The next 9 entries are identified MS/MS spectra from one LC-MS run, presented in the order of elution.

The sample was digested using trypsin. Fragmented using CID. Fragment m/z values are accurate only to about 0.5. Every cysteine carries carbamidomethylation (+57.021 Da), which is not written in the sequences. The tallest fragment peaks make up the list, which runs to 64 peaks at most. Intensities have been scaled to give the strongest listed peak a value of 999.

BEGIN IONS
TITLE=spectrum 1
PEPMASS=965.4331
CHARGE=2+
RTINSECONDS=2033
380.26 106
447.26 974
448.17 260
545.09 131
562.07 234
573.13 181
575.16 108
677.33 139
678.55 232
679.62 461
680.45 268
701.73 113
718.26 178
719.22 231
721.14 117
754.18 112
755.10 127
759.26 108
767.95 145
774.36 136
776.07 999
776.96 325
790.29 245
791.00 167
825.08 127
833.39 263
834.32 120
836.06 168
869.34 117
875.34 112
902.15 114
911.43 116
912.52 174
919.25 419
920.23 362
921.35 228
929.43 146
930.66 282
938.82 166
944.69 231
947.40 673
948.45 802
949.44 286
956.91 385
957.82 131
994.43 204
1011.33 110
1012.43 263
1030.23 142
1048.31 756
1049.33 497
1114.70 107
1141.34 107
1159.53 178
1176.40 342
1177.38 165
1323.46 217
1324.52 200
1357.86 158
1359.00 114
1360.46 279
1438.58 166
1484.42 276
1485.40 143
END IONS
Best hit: TYDLNFKEENNDGSQR
How sure: 0.99
Alternative assignments: none
Chemical formula: C80H120N24O32 | Precursor mass error: +0.8 ppm | Observed mass: 1928.852 Da
Matched peaks: y4 at 447.26; y5 at 562.07; y7 at 790.29; y8 at 919.25; y9 at 1048.31; y10 at 1176.40; y11 at 1323.46; y12^2 at 719.22; y13^2 at 776.07; y14^2 at 833.39; b6 at 754.18; b8 at 1011.33; y5-NH3 at 545.09; b8-NH3 at 994.43; y4 13C at 448.17; y9 13C at 1049.33; y10 13C at 1177.38; y11 13C at 1324.52

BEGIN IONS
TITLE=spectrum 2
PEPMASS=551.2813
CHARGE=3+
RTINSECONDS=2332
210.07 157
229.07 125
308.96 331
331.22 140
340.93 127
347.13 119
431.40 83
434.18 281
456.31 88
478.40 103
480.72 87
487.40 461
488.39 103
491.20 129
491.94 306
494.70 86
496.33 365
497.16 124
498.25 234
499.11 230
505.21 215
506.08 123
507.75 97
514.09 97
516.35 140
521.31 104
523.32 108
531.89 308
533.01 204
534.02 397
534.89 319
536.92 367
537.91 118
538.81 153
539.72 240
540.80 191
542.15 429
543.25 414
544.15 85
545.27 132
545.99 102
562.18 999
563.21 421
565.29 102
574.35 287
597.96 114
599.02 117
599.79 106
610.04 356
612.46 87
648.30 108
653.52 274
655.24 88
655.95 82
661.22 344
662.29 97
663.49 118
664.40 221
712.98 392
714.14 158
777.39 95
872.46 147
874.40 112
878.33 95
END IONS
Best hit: EKGGYEITIVGASDGR
How sure: 0.99
Alternative assignments: none
Chemical formula: C70H114N20O26 | Precursor mass error: +0.5 ppm | Observed mass: 1650.822 Da
Matched peaks: y3 at 347.13; y4 at 434.18; y5 at 505.21; y6 at 562.18; y7 at 661.22; y10^2 at 494.70; b7 at 777.39; b8 at 878.33; b9^2 at 496.33; b10^2 at 545.99; b11^2 at 574.35; b12^2 at 610.04; b13^2 at 653.52; b9-H2O^2 at 487.40; b10-H2O^2 at 536.92; y6 13C at 563.21; y7 13C at 662.29

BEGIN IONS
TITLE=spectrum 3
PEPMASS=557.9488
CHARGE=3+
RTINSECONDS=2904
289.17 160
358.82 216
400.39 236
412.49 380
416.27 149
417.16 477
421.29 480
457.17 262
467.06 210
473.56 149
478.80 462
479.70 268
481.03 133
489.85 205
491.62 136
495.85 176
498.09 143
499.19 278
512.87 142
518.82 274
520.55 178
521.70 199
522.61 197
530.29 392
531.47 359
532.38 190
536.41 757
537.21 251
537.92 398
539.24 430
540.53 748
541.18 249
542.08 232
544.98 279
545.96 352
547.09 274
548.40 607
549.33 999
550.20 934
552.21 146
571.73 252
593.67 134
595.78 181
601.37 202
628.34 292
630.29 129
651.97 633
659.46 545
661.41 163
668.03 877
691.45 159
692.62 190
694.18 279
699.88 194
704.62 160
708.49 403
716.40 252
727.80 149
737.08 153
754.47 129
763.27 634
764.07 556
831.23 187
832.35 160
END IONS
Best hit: VHSIQEFDDALQAAK
How sure: 0.99
Alternative assignments: none
Chemical formula: C73H114N20O25 | Precursor mass error: -1.1 ppm | Observed mass: 1670.825 Da
Matched peaks: y3 at 289.17; y4 at 417.16; y5 at 530.29; y6 at 601.37; y7 at 716.40; y7^2 at 358.82; y8 at 831.23; y8^2 at 416.27; y9^2 at 489.85; b6 at 694.18; b7^2 at 421.29; b8^2 at 478.80; b9^2 at 536.41; b10^2 at 571.73; b11^2 at 628.34; b13^2 at 727.80; b14^2 at 763.27; precursor-H2O^3 at 552.21

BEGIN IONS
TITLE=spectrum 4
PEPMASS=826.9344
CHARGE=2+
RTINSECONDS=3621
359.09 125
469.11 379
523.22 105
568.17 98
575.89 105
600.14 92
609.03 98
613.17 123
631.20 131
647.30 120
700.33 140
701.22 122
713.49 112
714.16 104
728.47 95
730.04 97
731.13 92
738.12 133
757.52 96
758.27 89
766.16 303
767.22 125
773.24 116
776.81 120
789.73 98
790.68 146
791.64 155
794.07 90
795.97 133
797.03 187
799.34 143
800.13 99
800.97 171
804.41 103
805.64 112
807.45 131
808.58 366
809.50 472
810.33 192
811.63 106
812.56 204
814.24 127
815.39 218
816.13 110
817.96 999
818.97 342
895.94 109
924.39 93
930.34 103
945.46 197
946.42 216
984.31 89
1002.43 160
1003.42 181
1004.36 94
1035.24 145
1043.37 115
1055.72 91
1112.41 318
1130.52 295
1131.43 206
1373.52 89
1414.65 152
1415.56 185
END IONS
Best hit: HTGNISLDDVIEIAR
How sure: 0.99
Alternative assignments: none
Chemical formula: C70H117N21O25 | Precursor mass error: +0.8 ppm | Observed mass: 1651.854 Da
Matched peaks: y3 at 359.09; y6 at 700.33; y7 at 815.39; y8 at 930.34; y9 at 1043.37; y10 at 1130.52; y13 at 1414.65; b5 at 523.22; precursor-H2O^2 at 817.96; y10 13C at 1131.43

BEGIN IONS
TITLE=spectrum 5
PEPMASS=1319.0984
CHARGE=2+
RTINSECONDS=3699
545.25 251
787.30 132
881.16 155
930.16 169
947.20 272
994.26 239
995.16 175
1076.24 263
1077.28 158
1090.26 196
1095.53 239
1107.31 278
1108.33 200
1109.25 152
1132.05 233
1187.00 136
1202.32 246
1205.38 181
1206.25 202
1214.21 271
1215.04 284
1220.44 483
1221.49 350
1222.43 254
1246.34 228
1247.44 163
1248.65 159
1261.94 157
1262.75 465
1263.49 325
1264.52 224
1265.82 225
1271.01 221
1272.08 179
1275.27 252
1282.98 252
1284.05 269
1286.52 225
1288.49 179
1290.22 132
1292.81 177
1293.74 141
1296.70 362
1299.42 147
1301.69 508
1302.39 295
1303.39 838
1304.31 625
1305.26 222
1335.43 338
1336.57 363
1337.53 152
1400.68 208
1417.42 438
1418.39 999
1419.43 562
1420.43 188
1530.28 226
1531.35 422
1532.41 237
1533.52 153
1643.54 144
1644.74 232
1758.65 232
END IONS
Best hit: LPGYGMCTNIINGGLECGGQGPDTR
How sure: 0.99
Alternative assignments: none
Chemical formula: C108H173N33O38S3 | Precursor mass error: +1.6 ppm | Observed mass: 2636.182 Da
Matched peaks: y5 at 545.25; y8 at 787.30; y9 at 947.20; y10 at 1076.24; y12 at 1246.34; y13 at 1303.39; y14 at 1417.42; y16 at 1643.54; y24^2 at 1262.75; b9 at 994.26; b10 at 1107.31; b11 at 1220.44; b10-NH3 at 1090.26; b11-H2O at 1202.32; y9-NH3 or y18^2 at 930.16; b9 13C at 995.16; y10 13C at 1077.28; b10 13C at 1108.33; b11 13C at 1221.49; y12 13C at 1247.44; y13 13C at 1304.31

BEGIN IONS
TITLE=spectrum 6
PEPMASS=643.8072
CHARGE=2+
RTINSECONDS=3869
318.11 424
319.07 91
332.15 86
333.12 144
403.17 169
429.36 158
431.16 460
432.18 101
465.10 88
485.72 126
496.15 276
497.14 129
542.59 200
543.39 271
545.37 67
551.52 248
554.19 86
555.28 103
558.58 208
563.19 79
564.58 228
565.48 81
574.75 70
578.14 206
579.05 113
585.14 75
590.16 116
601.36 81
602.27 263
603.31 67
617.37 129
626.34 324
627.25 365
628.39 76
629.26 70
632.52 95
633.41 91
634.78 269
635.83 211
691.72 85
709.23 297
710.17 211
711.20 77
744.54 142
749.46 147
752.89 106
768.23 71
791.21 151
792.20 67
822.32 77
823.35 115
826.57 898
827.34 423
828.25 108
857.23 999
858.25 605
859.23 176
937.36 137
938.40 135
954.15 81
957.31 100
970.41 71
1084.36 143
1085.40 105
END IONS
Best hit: SDFDINVYWK
How sure: 0.90
Alternative assignments: none
Chemical formula: C61H83N13O18 | Precursor mass error: +1.5 ppm | Observed mass: 1285.600 Da
Matched peaks: y2 at 333.12; y3 at 496.15; y5 at 709.23; y6 at 822.32; y7 at 937.36; y8 at 1084.36; b4 at 465.10; b5 at 578.14; b7 at 791.21; b8 at 954.15; b3-H2O at 332.15; precursor-H2O^2 at 634.78; b7 13C at 792.20; y8 13C at 1085.40

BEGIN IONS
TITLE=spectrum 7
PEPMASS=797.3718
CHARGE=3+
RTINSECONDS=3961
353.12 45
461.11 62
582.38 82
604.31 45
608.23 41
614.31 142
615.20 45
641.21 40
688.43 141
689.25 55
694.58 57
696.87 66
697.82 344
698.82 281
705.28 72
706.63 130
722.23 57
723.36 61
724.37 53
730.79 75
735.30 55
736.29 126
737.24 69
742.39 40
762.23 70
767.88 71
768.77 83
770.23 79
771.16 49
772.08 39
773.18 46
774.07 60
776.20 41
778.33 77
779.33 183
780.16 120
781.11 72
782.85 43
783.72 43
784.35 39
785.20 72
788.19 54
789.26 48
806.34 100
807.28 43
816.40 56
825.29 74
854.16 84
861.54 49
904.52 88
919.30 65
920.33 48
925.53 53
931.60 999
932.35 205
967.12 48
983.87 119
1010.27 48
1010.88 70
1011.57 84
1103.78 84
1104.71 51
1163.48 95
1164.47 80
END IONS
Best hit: SPWSCLDDHEPFLTTADSAIK
How sure: 0.90
Alternative assignments: none
Chemical formula: C105H156N26O36S | Precursor mass error: +1.6 ppm | Observed mass: 2389.094 Da
Matched peaks: y6 at 604.31; y7 at 705.28; y8 at 806.34; y11 at 1163.48; y11^2 at 582.38; y17^2 at 967.12; y19^2 at 1103.78; y20^3 at 768.77; b10^2 at 614.31; y7-NH3 at 688.43; y13-H2O^2 at 706.63; b12^2 or y19^3 at 736.29; y7-NH3 13C at 689.25; y8 13C at 807.28; y11 13C at 1164.47

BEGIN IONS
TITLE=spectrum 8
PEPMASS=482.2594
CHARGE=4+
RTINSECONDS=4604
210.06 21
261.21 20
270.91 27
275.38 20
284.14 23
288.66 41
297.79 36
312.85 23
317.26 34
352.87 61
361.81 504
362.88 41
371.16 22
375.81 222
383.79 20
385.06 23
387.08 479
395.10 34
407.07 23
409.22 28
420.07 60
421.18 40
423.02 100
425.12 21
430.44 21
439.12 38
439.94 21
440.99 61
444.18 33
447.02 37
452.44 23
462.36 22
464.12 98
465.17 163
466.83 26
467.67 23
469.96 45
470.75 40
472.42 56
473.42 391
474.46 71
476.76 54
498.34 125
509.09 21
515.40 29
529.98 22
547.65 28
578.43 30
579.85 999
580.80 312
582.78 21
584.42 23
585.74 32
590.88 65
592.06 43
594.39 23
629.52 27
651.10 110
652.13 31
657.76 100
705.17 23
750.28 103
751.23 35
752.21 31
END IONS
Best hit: EMHLTGVYDLVAVLTHK
How sure: 0.99
Alternative assignments: none
Chemical formula: C87H140N22O25S | Precursor mass error: +0.2 ppm | Observed mass: 1925.008 Da
Matched peaks: y2 at 284.14; y4 at 498.34; y10^2 at 579.85; y10^3 at 387.08; y12^2 at 657.76; b2 at 261.21; b7-H2O at 750.28; b7-H2O 13C at 751.23

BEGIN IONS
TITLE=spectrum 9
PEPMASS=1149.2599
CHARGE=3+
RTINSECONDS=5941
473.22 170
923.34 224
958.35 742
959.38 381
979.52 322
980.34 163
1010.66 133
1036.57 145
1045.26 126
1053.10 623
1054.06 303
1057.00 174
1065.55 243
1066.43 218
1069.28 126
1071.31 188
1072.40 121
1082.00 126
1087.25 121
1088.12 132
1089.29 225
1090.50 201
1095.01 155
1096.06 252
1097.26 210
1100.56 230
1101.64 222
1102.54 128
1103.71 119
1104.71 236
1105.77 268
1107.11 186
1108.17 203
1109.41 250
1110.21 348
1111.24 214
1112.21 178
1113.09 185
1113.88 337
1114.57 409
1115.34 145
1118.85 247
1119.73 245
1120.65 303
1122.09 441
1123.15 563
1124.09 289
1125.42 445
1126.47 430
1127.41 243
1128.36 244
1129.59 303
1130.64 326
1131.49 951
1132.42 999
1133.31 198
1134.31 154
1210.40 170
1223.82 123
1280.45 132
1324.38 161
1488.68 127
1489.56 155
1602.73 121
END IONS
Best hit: SIGQASETLLEVLFLNNQLSGCLPCEVGQLR
How sure: 0.90
Alternative assignments: none
Chemical formula: C148H245N41O49S2 | Precursor mass error: +5.7 ppm | Observed mass: 3444.758 Da
Matched peaks: y4 at 473.22; y8 at 958.35; y16^2 at 923.34; y18^2 at 1053.10; y21^2 at 1223.82; y22^2 at 1280.45; b11 at 1129.59; b21^2 at 1108.17; y17^2 or b18^2 at 979.52; y13 or b14 at 1488.68; y8 13C at 959.38